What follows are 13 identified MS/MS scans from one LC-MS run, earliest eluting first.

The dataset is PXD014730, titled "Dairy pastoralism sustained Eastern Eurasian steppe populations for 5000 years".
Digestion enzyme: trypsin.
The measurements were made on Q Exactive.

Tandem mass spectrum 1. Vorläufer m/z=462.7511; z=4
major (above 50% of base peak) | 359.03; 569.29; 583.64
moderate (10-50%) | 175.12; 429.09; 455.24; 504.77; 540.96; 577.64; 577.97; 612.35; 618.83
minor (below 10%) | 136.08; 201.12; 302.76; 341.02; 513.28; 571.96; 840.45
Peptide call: VQRVEVEVTHERNPR (prob. 99%)
Monoisotopic mass: 1846.9762 Da
Matched peaks:
y(1)	175.12
VT internal	201.12
y(7)²⁺	455.24
y(8)²⁺	504.77
QRVE internal	513.28
y(13)³⁺	540.96
y(9)²⁺	569.29
y(14)³⁺	583.64
b(5)	612.35
y(10)²⁺	618.83
b(7)	840.45

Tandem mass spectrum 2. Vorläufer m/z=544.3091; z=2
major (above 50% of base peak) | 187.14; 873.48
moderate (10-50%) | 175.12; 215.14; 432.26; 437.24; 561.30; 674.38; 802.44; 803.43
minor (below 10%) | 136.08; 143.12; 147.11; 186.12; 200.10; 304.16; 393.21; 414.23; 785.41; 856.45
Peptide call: TLAQLEKER (prob. 99%)
Monoisotopic mass: 1086.6033 Da
Matched peaks:
y(1)	175.12
a(2)	187.14
AQ internal	200.10
b(2)	215.14
y(2)	304.16
y(6)-NH3²⁺	393.21
b(4)	414.23
y(3)	432.26
y(7)²⁺	437.24
y(4)	561.30
y(5)	674.38
y(6)-NH3	785.41
y(6)	802.44
y(7)-NH3	856.45
y(7)	873.48

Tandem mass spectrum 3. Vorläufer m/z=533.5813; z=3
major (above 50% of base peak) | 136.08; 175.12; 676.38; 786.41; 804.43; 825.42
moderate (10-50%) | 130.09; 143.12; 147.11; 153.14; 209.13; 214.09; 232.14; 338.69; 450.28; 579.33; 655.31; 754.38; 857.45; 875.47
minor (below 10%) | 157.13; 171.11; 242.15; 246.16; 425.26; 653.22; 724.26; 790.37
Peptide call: FM[Oxidation]DDQAAGAPEFKR (prob. 99%)
Monoisotopic mass: 1597.7195 Da
Matched peaks:
y(1)	175.12
y(5)²⁺	338.69
y(3)	450.28
y(4)	579.33
b(5)	653.22
y(5)	676.38
b(6)	724.26
y(7)	804.43
y(8)	875.47

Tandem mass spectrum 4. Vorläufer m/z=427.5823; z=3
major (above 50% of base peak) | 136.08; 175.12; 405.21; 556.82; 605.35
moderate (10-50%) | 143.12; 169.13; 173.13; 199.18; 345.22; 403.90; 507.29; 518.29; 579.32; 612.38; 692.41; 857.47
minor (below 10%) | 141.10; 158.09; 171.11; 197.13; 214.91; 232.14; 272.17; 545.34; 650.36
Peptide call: APVRPELITER (prob. 99%)
Monoisotopic mass: 1279.7248 Da
Matched peaks:
a(2)	141.10
y(1)-NH3	158.09
PV-CO internal	169.13
y(1)	175.12
PV internal	197.13
y(10)³⁺	403.90
y(3)	405.21
y(8)²⁺	507.29
y(4)	518.29
y(9)²⁺	556.82
PVRPE internal	579.32
y(10)²⁺	605.35
b(6)	650.36
PVRPEL internal	692.41
y(7)	857.47

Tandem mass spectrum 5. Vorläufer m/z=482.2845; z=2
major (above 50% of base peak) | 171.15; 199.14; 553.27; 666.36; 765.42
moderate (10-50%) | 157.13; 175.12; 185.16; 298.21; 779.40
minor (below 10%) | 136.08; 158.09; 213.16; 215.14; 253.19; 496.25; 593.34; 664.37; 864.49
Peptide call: VVVLGASYR (prob. 99%)
Monoisotopic mass: 962.5549 Da
Matched peaks:
imm Y	136.08
y(1)-NH3	158.09
a(2)	171.15
y(1)	175.12
VL-CO internal	185.16
b(2)	199.14
VL internal	213.16
b(3)	298.21
y(4)	496.25
y(5)	553.27
y(6)	666.36
y(7)	765.42
y(8)	864.49

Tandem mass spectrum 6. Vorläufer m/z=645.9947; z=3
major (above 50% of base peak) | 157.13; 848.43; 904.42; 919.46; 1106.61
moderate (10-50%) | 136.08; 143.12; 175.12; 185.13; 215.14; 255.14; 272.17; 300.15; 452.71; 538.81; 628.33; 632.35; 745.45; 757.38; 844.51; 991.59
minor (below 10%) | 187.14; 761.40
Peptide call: QRETLEM[Oxidation]IASENFVPR (prob. 99%)
Monoisotopic mass: 1934.9520 Da
Matched peaks:
IA-CO internal	157.13
y(1)	175.12
IA internal	185.13
TL-CO internal	187.14
TL internal	215.14
y(2)-NH3	255.14
y(2)	272.17
b(7)²⁺	452.71
b(5)	628.33
y(5)	632.35
b(6)	757.38
y(6)	761.40
y(7)	848.43
b(7)	904.42
y(8)	919.46

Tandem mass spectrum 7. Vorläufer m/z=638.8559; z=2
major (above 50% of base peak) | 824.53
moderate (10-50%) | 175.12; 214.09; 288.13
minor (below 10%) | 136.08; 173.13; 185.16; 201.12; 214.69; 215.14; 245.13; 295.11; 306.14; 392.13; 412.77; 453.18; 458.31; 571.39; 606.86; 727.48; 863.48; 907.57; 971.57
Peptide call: ASFM[Oxidation]PGVILAVR (prob. 99%)
Monoisotopic mass: 1275.7009 Da
Matched peaks:
y(1)	175.12
b(3)-H2O	288.13
FM[Oxidation] internal	295.11
b(3)	306.14
y(8)²⁺	412.77
b(4)	453.18
y(4)	458.31
y(5)	571.39
prec-CH4SO²⁺	606.86
y(7)	727.48
y(8)	824.53
y(9)-CH4SO	907.57
y(9)	971.57

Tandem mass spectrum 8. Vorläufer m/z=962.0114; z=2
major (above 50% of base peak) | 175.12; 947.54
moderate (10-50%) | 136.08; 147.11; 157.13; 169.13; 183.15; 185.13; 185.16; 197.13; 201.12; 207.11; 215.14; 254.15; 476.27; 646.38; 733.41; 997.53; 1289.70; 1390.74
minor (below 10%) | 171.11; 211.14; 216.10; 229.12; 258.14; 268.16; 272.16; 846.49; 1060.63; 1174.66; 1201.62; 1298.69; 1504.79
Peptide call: ALSFNTDNITLSGLTVEK (prob. 99%)
Monoisotopic mass: 1921.9997 Da
Matched peaks:
y(1)	147.11
a(2)	157.13
GL internal	171.11
b(2)	185.13
IT-H2O internal	197.13
LS internal	201.12
IT internal	215.14
NT internal	216.10
VE internal	229.12
b(3)-H2O	254.15
y(2)-H2O	258.14
b(3)	272.16
y(4)	476.27
y(6)	646.38
y(7)	733.41
y(8)	846.49
y(9)	947.54
y(10)	1060.63
y(11)	1174.66
y(12)	1289.70
y(13)	1390.74
y(14)	1504.79

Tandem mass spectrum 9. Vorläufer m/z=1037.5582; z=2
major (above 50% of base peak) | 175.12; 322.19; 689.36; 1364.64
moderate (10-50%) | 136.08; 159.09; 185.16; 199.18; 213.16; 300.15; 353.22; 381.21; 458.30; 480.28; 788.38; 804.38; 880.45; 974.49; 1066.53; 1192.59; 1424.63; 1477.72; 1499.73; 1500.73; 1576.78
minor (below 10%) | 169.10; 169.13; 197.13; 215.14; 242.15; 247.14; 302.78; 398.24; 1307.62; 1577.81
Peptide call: EIGVVVLGDFAGIDEGQTVR (prob. 90%)
Monoisotopic mass: 2073.0742 Da
Matched peaks:
y(1)	175.12
VL-CO internal	185.16
VL internal	213.16
a(2)	215.14
AGI internal	242.15
b(3)	300.15
b(4)-H2O	381.21
b(5)-H2O	480.28
y(6)	689.36
y(7)	804.38
y(9)	974.49
y(11)	1192.59
y(12)	1307.62
y(13)	1364.64
y(14)	1477.72
y(15)	1576.78

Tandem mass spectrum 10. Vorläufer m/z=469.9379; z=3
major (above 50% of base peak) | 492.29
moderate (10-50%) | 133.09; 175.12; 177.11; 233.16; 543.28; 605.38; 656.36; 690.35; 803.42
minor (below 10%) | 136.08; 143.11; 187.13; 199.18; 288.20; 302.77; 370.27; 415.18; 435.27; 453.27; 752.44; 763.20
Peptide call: IKGEDLFLGFIR (prob. 90%); LKGEDLFLGFIR (prob. 10%)
Monoisotopic mass: 1406.7922 Da
Matched peaks for the leading candidate:
y(1)	175.12
y(2)	288.20
GEDL internal	415.18
y(3)	435.27
y(4)	492.29
b(5)	543.28
y(5)	605.38
b(6)	656.36
y(6)	752.44
b(7)	803.42

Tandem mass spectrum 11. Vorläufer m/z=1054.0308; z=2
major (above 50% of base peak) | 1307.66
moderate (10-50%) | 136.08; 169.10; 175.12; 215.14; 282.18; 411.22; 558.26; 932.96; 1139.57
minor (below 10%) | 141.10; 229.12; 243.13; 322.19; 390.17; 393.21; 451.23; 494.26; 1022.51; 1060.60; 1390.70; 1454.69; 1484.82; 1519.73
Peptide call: EIPALEM[Oxidation]PAPYTVLDEFR (prob. 90%)
Monoisotopic mass: 2106.0343 Da
Matched peaks:
imm Y	136.08
PA-CO internal	141.10
PA internal	169.10
y(1)	175.12
a(2)	215.14
LD internal	229.12
b(2)	243.13
IPA internal	282.18
y(2)	322.19
LEM[Oxidation] internal	390.17
b(4)-H2O	393.21
b(4)	411.22
y(3)	451.23
PALEM[Oxidation] internal	558.26
y(16)²⁺	932.96
y(9)	1139.57
y(11)	1307.66
y(12)-CH4SO	1390.70
y(12)	1454.69

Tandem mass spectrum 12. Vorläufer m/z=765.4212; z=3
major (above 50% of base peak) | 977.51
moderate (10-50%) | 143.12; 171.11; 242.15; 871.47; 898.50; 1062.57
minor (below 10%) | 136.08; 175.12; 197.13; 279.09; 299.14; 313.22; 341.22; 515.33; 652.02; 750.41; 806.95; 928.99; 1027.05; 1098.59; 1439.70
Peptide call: VAAVPDELRALADTIEDQLVR (prob. 90%)
Monoisotopic mass: 2293.2278 Da
Matched peaks:
a(2)	143.12
b(2)	171.11
y(1)	175.12
VP internal	197.13
b(3)	242.15
a(4)	313.22
b(4)	341.22
y(4)	515.33
y(13)²⁺	750.41
y(14)²⁺	806.95
y(15)²⁺	871.47
y(16)²⁺	928.99
y(17)²⁺	977.51
y(18)²⁺	1027.05
y(19)²⁺	1062.57

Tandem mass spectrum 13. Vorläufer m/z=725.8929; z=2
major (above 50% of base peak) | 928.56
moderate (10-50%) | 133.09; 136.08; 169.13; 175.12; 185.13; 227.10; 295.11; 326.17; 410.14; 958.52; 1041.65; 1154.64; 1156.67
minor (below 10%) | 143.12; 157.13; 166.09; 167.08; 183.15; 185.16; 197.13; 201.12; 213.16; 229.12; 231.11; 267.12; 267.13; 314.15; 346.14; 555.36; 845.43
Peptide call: M[Oxidation]FDLPYILIGPR (prob. 90%)
Monoisotopic mass: 1449.7690 Da
Matched peaks:
imm Y	136.08
y(1)	175.12
DL-CO internal	201.12
DL internal	229.12
b(2)-CH4SO	231.11
a(2)	267.12
b(2)	295.11
DLP internal	326.17
b(3)-CH4SO	346.14
b(3)	410.14
y(5)	555.36
y(8)	928.56
y(9)	1041.65
y(10)	1156.67